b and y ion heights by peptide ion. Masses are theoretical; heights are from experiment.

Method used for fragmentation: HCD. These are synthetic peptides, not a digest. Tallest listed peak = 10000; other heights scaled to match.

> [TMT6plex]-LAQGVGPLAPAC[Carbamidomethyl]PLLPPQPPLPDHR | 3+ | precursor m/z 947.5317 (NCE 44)
mass_to_charge: 175.119; ab: 3401; ann: y1
mass_to_charge: 312.178; ab: 8901; ann: y2
mass_to_charge: 343.254; ab: 3401; ann: b1
mass_to_charge: 414.291; ab: 2900; ann: b2
mass_to_charge: 416.227; ab: 400; ann: y7^2
mass_to_charge: 524.258; ab: 1000; ann: y4
mass_to_charge: 542.350; ab: 3601; ann: b3
mass_to_charge: 577.309; ab: 200; ann: y10^2
mass_to_charge: 599.371; ab: 6802; ann: b4
mass_to_charge: 637.342; ab: 200; ann: y5
mass_to_charge: 698.440; ab: 6001; ann: b5
mass_to_charge: 734.394; ab: 900; ann: y6
mass_to_charge: 755.461; ab: 10000; ann: b6
mass_to_charge: 831.447; ab: 2000; ann: y7
mass_to_charge: 852.514; ab: 700; ann: b7
mass_to_charge: 959.506; ab: 200; ann: y8
mass_to_charge: 965.598; ab: 3701; ann: b8
mass_to_charge: 1036.635; ab: 3101; ann: b9
mass_to_charge: 1056.558; ab: 700; ann: y9
mass_to_charge: 1153.611; ab: 2800; ann: y10
mass_to_charge: 1204.725; ab: 200; ann: b11
mass_to_charge: 1266.695; ab: 200; ann: y11

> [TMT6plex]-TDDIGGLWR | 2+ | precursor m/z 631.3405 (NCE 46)
mass_to_charge: 175.119; ab: 10000; ann: y1
mass_to_charge: 331.218; ab: 900; ann: b1
mass_to_charge: 361.198; ab: 800; ann: y2
mass_to_charge: 446.245; ab: 2500; ann: b2
mass_to_charge: 474.282; ab: 200; ann: y3
mass_to_charge: 531.304; ab: 300; ann: y4
mass_to_charge: 561.272; ab: 8999; ann: b3
mass_to_charge: 588.325; ab: 700; ann: y5
mass_to_charge: 674.356; ab: 800; ann: b4
mass_to_charge: 701.409; ab: 3701; ann: y6
mass_to_charge: 731.377; ab: 2300; ann: b5
mass_to_charge: 788.399; ab: 3201; ann: b6
mass_to_charge: 816.436; ab: 1200; ann: y7
mass_to_charge: 901.483; ab: 200; ann: b7
mass_to_charge: 931.463; ab: 200; ann: y8
mass_to_charge: 1087.562; ab: 400; ann: b8

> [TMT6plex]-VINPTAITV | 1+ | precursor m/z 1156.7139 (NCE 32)
mass_to_charge: 219.134; ab: 300; ann: y2
mass_to_charge: 329.239; ab: 7002; ann: b1
mass_to_charge: 442.323; ab: 5898; ann: b2
mass_to_charge: 556.366; ab: 10000; ann: b3
mass_to_charge: 601.356; ab: 800; ann: y6
mass_to_charge: 653.418; ab: 700; ann: b4
mass_to_charge: 715.398; ab: 100; ann: y7
mass_to_charge: 754.466; ab: 2600; ann: b5
mass_to_charge: 825.503; ab: 5200; ann: b6
mass_to_charge: 938.587; ab: 3000; ann: b7
mass_to_charge: 1039.635; ab: 800; ann: b8

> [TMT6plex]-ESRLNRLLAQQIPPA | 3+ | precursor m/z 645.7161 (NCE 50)
mass_to_charge: 187.108; ab: 10000; ann: y2
mass_to_charge: 284.160; ab: 3701; ann: y3
mass_to_charge: 301.677; ab: 200; ann: b3^2
mass_to_charge: 359.213; ab: 900; ann: b1
mass_to_charge: 446.245; ab: 200; ann: b2
mass_to_charge: 493.291; ab: 400; ann: b6^2
mass_to_charge: 549.833; ab: 300; ann: b7^2
mass_to_charge: 602.346; ab: 200; ann: b3
mass_to_charge: 606.375; ab: 500; ann: b8^2
mass_to_charge: 641.893; ab: 1000; ann: b9^2
mass_to_charge: 705.923; ab: 1100; ann: b10^2
mass_to_charge: 715.430; ab: 300; ann: b4
mass_to_charge: 769.952; ab: 100; ann: b11^2
mass_to_charge: 829.473; ab: 300; ann: b5

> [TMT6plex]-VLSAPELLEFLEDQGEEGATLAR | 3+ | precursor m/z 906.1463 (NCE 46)
mass_to_charge: 175.119; ab: 3101; ann: y1
mass_to_charge: 246.156; ab: 1100; ann: y2
mass_to_charge: 329.239; ab: 3301; ann: b1
mass_to_charge: 359.240; ab: 700; ann: y3
mass_to_charge: 442.323; ab: 3000; ann: b2
mass_to_charge: 460.288; ab: 700; ann: y4
mass_to_charge: 529.355; ab: 5000; ann: b3
mass_to_charge: 531.325; ab: 300; ann: y5
mass_to_charge: 588.346; ab: 2100; ann: y6
mass_to_charge: 600.392; ab: 9302; ann: b4
mass_to_charge: 697.445; ab: 400; ann: b5
mass_to_charge: 717.389; ab: 1000; ann: y7
mass_to_charge: 826.487; ab: 10000; ann: b6
mass_to_charge: 846.432; ab: 300; ann: y8
mass_to_charge: 903.453; ab: 1100; ann: y9
mass_to_charge: 939.571; ab: 3301; ann: b7
mass_to_charge: 1031.512; ab: 800; ann: y10
mass_to_charge: 1052.655; ab: 400; ann: b8
mass_to_charge: 1146.539; ab: 400; ann: y11
mass_to_charge: 1181.698; ab: 400; ann: b9
mass_to_charge: 1275.581; ab: 300; ann: y12
mass_to_charge: 1388.665; ab: 100; ann: y13

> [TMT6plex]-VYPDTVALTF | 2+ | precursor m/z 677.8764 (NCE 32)
mass_to_charge: 166.086; ab: 1000; ann: y1
mass_to_charge: 267.134; ab: 2800; ann: y2
mass_to_charge: 329.239; ab: 600; ann: b1
mass_to_charge: 380.218; ab: 300; ann: y3
mass_to_charge: 492.302; ab: 2000; ann: b2
mass_to_charge: 704.382; ab: 2400; ann: b4
mass_to_charge: 805.429; ab: 8901; ann: b5
mass_to_charge: 904.498; ab: 4399; ann: b6
mass_to_charge: 975.535; ab: 10000; ann: b7
mass_to_charge: 1088.619; ab: 2100; ann: b8

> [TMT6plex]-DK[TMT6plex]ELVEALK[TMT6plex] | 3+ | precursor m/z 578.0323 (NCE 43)
mass_to_charge: 345.197; ab: 3000; ann: b1
mass_to_charge: 351.731; ab: 1100; ann: b2^2
mass_to_charge: 376.276; ab: 5898; ann: y1
mass_to_charge: 416.252; ab: 10000; ann: b3^2
mass_to_charge: 472.794; ab: 6099; ann: b4^2
mass_to_charge: 489.360; ab: 3000; ann: y2
mass_to_charge: 522.329; ab: 3401; ann: b5^2
mass_to_charge: 560.397; ab: 4099; ann: y3
mass_to_charge: 586.850; ab: 6699; ann: b6^2
mass_to_charge: 622.369; ab: 2600; ann: b7^2
mass_to_charge: 678.911; ab: 400; ann: b8^2
mass_to_charge: 689.440; ab: 3601; ann: y4
mass_to_charge: 694.450; ab: 1100; ann: y8^2
mass_to_charge: 702.455; ab: 300; ann: b2
mass_to_charge: 831.498; ab: 1200; ann: b3
mass_to_charge: 901.592; ab: 800; ann: y6
mass_to_charge: 944.582; ab: 1000; ann: b4
mass_to_charge: 1030.635; ab: 300; ann: y7
mass_to_charge: 1043.650; ab: 500; ann: b5
mass_to_charge: 1172.693; ab: 600; ann: b6
mass_to_charge: 1243.730; ab: 400; ann: b7

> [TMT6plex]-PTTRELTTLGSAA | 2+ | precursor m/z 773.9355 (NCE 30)
mass_to_charge: 161.092; ab: 1200; ann: y2
mass_to_charge: 248.124; ab: 600; ann: y3
mass_to_charge: 305.146; ab: 500; ann: y4
mass_to_charge: 418.230; ab: 500; ann: y5
mass_to_charge: 428.271; ab: 300; ann: b2
mass_to_charge: 464.277; ab: 400; ann: b6^2
mass_to_charge: 514.801; ab: 500; ann: b7^2
mass_to_charge: 565.324; ab: 1899; ann: b8^2
mass_to_charge: 621.866; ab: 3899; ann: b9^2
mass_to_charge: 650.377; ab: 3999; ann: b10^2
mass_to_charge: 693.893; ab: 10000; ann: b11^2
mass_to_charge: 729.412; ab: 8501; ann: b12^2
mass_to_charge: 927.546; ab: 400; ann: b6
mass_to_charge: 1028.594; ab: 300; ann: b7
mass_to_charge: 1129.641; ab: 700; ann: b8
mass_to_charge: 1220.648; ab: 300; ann: y12
mass_to_charge: 1242.725; ab: 700; ann: b9
mass_to_charge: 1299.747; ab: 700; ann: b10
mass_to_charge: 1386.779; ab: 300; ann: b11

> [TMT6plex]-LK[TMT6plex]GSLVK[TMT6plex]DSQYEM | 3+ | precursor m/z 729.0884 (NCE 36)
mass_to_charge: 150.058; ab: 6108; ann: y1
mass_to_charge: 279.101; ab: 1111; ann: y2
mass_to_charge: 343.254; ab: 6108; ann: b1
mass_to_charge: 350.760; ab: 4444; ann: b2^2
mass_to_charge: 379.270; ab: 2222; ann: b3^2
mass_to_charge: 422.786; ab: 9444; ann: b4^2
mass_to_charge: 442.164; ab: 1111; ann: y3
mass_to_charge: 479.328; ab: 10000; ann: b5^2
mass_to_charge: 528.863; ab: 6664; ann: b6^2
mass_to_charge: 700.512; ab: 1111; ann: b2
mass_to_charge: 707.492; ab: 3888; ann: b7^2
mass_to_charge: 757.534; ab: 556; ann: b3
mass_to_charge: 765.005; ab: 8332; ann: b8^2
mass_to_charge: 808.521; ab: 3888; ann: b9^2
mass_to_charge: 844.566; ab: 1111; ann: b4
mass_to_charge: 872.550; ab: 9444; ann: b10^2
mass_to_charge: 922.005; ab: 2222; ann: y12^2
mass_to_charge: 954.082; ab: 2222; ann: b11^2
mass_to_charge: 957.650; ab: 1111; ann: b5
mass_to_charge: 1018.603; ab: 1666; ann: b12^2
mass_to_charge: 1056.718; ab: 1666; ann: b6
mass_to_charge: 1129.540; ab: 2222; ann: y7
mass_to_charge: 1228.608; ab: 1111; ann: y8

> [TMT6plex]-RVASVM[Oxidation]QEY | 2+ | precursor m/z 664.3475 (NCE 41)
mass_to_charge: 182.081; ab: 10000; ann: y1
mass_to_charge: 311.124; ab: 482; ann: y2
mass_to_charge: 322.208; ab: 6387; ann: b4^2
mass_to_charge: 371.742; ab: 6025; ann: b5^2
mass_to_charge: 386.271; ab: 3855; ann: b1
mass_to_charge: 445.260; ab: 3613; ann: b6^2
mass_to_charge: 485.340; ab: 723; ann: b2
mass_to_charge: 509.289; ab: 964; ann: b7^2
mass_to_charge: 556.377; ab: 1927; ann: b3
mass_to_charge: 573.811; ab: 482; ann: b8^2
mass_to_charge: 643.409; ab: 9038; ann: b4
mass_to_charge: 742.477; ab: 10000; ann: b5
mass_to_charge: 889.513; ab: 2410; ann: b6

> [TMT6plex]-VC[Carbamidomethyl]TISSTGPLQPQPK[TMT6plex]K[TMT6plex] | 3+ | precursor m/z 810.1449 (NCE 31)
mass_to_charge: 329.239; ab: 1400; ann: b1
mass_to_charge: 376.276; ab: 1000; ann: y1
mass_to_charge: 415.797; ab: 2300; ann: y3^2
mass_to_charge: 479.826; ab: 200; ann: y4^2
mass_to_charge: 489.269; ab: 700; ann: b2
mass_to_charge: 528.352; ab: 10000; ann: y5^2
mass_to_charge: 590.317; ab: 900; ann: b3
mass_to_charge: 592.382; ab: 1100; ann: y6^2
mass_to_charge: 697.450; ab: 1200; ann: y8^2
mass_to_charge: 703.401; ab: 2500; ann: b4
mass_to_charge: 725.961; ab: 1200; ann: y9^2
mass_to_charge: 733.534; ab: 200; ann: y2
mass_to_charge: 776.485; ab: 500; ann: y10^2
mass_to_charge: 790.433; ab: 1600; ann: b5
mass_to_charge: 820.001; ab: 400; ann: y11^2
mass_to_charge: 830.586; ab: 5000; ann: y3
mass_to_charge: 863.517; ab: 1100; ann: y12^2
mass_to_charge: 877.465; ab: 1200; ann: b6
mass_to_charge: 920.059; ab: 400; ann: y13^2
mass_to_charge: 958.645; ab: 500; ann: y4
mass_to_charge: 970.583; ab: 300; ann: y14^2
mass_to_charge: 978.513; ab: 2000; ann: b7
mass_to_charge: 1027.079; ab: 400; ann: b15^2
mass_to_charge: 1035.534; ab: 4800; ann: b8
mass_to_charge: 1050.598; ab: 1100; ann: y15^2
mass_to_charge: 1055.698; ab: 9600; ann: y5
mass_to_charge: 1183.756; ab: 400; ann: y6
mass_to_charge: 1245.671; ab: 1801; ann: b10
mass_to_charge: 1296.840; ab: 200; ann: y7
mass_to_charge: 1373.730; ab: 2400; ann: b11
mass_to_charge: 1393.893; ab: 200; ann: y8
mass_to_charge: 1450.915; ab: 200; ann: y9
mass_to_charge: 1598.841; ab: 200; ann: b13

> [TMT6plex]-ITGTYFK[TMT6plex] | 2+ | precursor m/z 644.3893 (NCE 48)
mass_to_charge: 343.254; ab: 10000; ann: b1
mass_to_charge: 376.276; ab: 7798; ann: y1
mass_to_charge: 444.302; ab: 3201; ann: b2
mass_to_charge: 501.323; ab: 3201; ann: b3
mass_to_charge: 523.344; ab: 3899; ann: y2
mass_to_charge: 602.371; ab: 3201; ann: b4
mass_to_charge: 686.407; ab: 1400; ann: y3
mass_to_charge: 765.434; ab: 900; ann: b5
mass_to_charge: 787.455; ab: 400; ann: y4
mass_to_charge: 844.477; ab: 700; ann: y5
mass_to_charge: 912.503; ab: 200; ann: b6
mass_to_charge: 945.524; ab: 1000; ann: y6